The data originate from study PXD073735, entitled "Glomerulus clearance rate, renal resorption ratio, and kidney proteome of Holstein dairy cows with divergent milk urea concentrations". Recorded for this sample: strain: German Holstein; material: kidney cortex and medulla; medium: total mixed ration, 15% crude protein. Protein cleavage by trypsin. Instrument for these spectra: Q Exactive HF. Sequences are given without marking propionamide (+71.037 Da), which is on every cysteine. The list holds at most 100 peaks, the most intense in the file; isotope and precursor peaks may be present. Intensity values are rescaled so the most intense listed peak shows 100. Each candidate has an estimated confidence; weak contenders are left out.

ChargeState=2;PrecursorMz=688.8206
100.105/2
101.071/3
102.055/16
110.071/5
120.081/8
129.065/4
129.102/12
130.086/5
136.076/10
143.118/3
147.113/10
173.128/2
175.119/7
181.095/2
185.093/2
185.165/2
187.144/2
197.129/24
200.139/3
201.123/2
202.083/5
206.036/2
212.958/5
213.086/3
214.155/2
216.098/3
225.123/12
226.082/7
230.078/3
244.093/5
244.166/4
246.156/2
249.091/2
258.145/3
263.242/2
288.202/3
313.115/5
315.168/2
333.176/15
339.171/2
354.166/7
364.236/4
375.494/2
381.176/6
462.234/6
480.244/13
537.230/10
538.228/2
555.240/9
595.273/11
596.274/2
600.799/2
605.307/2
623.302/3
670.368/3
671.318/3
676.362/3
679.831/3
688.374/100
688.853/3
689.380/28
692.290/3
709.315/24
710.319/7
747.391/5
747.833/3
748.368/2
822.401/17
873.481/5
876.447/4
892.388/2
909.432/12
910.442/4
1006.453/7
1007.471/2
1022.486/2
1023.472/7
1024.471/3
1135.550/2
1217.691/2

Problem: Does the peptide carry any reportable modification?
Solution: Yes. Mods: cyclisation to pyroglutamate on the N-terminus.

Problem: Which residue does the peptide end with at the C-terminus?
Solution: Lysine, i.e. K.

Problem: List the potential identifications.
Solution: (-17.03)-QLENSLNDFGEK
ID confidence: firm, 99%

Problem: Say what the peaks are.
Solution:
m/z 101.07: immonium Q
m/z 102.06: immonium E
m/z 120.08: immonium F
m/z 129.10: y1-H2O
m/z 130.09: y1-NH3
m/z 147.11: y1
m/z 173.13: SL-CO internal
m/z 197.13: a2
m/z 201.12: SL internal
m/z 202.08: NS internal
m/z 216.10: EN-CO internal
m/z 225.12: b2
m/z 226.08: EN-H2O internal
m/z 230.08: ND internal
m/z 244.09: EN internal
m/z 258.15: y2-H2O
m/z 315.17: y3-H2O
m/z 333.18: y3
m/z 354.17: b3
m/z 462.23: y4-H2O
m/z 480.24: y4
m/z 537.23: b5-H2O
m/z 538.23: b5-H2O isotope
m/z 555.24: b5
m/z 595.27: y5
m/z 596.27: y5 isotope
m/z 692.29: y6-NH3
m/z 709.32: y6
m/z 710.32: y6 isotope
m/z 822.40: y7
m/z 909.43: y8
m/z 910.44: y8 isotope
m/z 1006.45: y9-NH3
m/z 1023.47: y9
m/z 1024.47: y9 isotope

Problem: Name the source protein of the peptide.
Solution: Threonine--tRNA ligase 1, cytoplasmic (TARS1, Q3ZBV8), residues 518 to 529.

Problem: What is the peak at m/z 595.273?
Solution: m/z 595.273 is due to y5, that is, the last 5 residues (DFGEK), charge 1+.